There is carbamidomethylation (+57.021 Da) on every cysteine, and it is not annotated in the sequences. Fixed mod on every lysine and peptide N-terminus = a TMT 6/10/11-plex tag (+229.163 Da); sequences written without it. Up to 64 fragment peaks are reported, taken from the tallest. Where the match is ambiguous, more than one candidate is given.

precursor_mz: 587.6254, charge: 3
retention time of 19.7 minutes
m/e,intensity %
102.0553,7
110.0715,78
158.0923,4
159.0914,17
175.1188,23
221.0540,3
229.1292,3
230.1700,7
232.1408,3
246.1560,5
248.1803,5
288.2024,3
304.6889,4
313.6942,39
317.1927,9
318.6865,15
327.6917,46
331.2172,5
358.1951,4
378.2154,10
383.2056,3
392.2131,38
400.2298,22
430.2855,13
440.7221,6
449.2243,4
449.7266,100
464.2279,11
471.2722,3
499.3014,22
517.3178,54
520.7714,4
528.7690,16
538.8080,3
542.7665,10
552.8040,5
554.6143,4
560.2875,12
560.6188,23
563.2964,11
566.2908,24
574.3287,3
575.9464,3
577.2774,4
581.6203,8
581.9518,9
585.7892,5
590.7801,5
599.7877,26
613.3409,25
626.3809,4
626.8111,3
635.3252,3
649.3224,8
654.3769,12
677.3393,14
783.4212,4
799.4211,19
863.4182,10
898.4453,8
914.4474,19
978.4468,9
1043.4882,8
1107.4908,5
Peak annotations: 102.06 Imm-E, 110.07 Imm-H, 158.09 y1-17, 159.09 Imm-W, 175.12 y1, 229.13 y2-17, 230.17 intact tag, 246.16 y2, 317.19 y3, 318.69 b4-18(2+), 327.69 b4(2+), 331.22 b1, 383.21 b5-18(2+), 392.21 b5(2+), 400.23 y4-64, 430.29 b2, 440.72 b6-18(2+), 449.73 b6(2+), 464.23 y4, 499.30 y5-64, 517.32 b3, 542.77 b7(2+), 563.30 y5, 566.29 p-64(3+), 581.62 p-18(3+), 581.95 p-17(3+), 590.78 b8-18(2+), 599.79 b8(2+), 613.34 y6-64, 626.38 a4, 649.32 b9(2+), 654.38 b4, 677.34 y6, 783.42 b5, 799.42 y7-64, 863.42 y7, 898.45 b6, 914.45 y8-64, 978.45 y8, 1043.49 y9-64, 1107.49 y9
Best match: TVSHEDWNVM[+15.9949]AAR
Confidence: 0.99
Close rivals: none in contention
Mods: oxidation on M10
Chemical formula: C72[13C]4H118N21[15N]O24S
Precursor mass error: +1.7 ppm
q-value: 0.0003
Residues the ladder does not order: none

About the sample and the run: Species of origin: Oceanidesulfovibrio marinus. Sample details: run type: fraction series; strain: CS1; material: cells. Protein cleavage by trypsin. Precursors were fragmented using HCD; instrument: Q Exactive Plus.